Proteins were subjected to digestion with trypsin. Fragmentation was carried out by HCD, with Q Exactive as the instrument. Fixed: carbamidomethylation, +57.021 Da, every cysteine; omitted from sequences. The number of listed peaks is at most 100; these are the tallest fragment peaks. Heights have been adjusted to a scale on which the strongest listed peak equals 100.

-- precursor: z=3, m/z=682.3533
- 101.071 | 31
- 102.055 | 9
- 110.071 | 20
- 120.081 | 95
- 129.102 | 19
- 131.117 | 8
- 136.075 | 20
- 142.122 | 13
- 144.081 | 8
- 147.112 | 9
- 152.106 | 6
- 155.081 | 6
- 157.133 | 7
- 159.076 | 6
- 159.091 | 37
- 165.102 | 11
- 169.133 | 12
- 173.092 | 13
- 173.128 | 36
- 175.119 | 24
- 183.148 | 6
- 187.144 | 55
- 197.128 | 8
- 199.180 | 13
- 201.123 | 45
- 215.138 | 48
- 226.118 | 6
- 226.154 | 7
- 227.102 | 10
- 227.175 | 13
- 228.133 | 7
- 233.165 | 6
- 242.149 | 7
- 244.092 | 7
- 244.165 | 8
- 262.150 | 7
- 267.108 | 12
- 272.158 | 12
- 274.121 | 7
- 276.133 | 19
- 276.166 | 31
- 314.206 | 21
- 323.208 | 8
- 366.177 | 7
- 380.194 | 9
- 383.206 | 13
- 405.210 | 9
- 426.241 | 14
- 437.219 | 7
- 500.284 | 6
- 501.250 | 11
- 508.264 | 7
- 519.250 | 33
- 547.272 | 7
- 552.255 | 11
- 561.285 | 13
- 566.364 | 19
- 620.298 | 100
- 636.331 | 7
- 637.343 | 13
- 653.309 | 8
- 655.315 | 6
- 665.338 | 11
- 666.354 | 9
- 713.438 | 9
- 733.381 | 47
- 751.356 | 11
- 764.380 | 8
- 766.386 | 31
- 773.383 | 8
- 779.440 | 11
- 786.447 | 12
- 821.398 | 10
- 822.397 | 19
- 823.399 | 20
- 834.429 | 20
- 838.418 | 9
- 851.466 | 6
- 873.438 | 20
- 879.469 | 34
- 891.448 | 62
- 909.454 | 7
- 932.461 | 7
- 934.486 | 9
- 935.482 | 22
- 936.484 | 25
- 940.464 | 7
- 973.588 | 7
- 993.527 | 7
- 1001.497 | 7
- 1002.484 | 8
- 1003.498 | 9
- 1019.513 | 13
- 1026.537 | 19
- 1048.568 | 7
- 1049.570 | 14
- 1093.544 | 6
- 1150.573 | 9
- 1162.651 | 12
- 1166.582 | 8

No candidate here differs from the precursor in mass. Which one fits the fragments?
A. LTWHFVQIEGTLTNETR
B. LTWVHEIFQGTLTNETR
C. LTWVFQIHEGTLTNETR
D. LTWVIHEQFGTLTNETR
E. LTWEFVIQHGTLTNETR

B
The counts of b and y ions that match are 9 for A, 17 for B, 11 for C, 13 for D and 9 for E.

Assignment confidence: secure
Assignments: y1+ = 175.12, y2+ = 276.17, y3+ = 405.21, y4+ = 519.25, y5+ = 620.30, y6+ = 733.38, y7+ = 834.43, y8+ = 891.45, y9+ = 1019.51, y10+ = 1166.58, y13++ = 773.38, b2+ = 215.14, b4+ = 500.28, b5+ = 637.34, b6+ = 766.39, b7+ = 879.47, b8+ = 1026.54, y8-H2O+ = 873.44, y8-H2O++ = 437.22, y9-H2O+ = 1001.50, y9-NH3+ = 1002.48, y13-H2O++ = 764.38, b2-H2O+ = 197.13, b3-H2O+ = 383.21, a2+ = 187.14, int. GT = 159.08, int. NE = 244.09, int. HE = 267.11, int. GTL = 272.16, int. FQ = 276.13, int. VHE = 366.18, int. HEI = 380.19, int. WVHE = 552.26, immonium Q = 101.07, immonium E = 102.06, immonium H = 110.07, immonium F = 120.08, immonium W = 159.09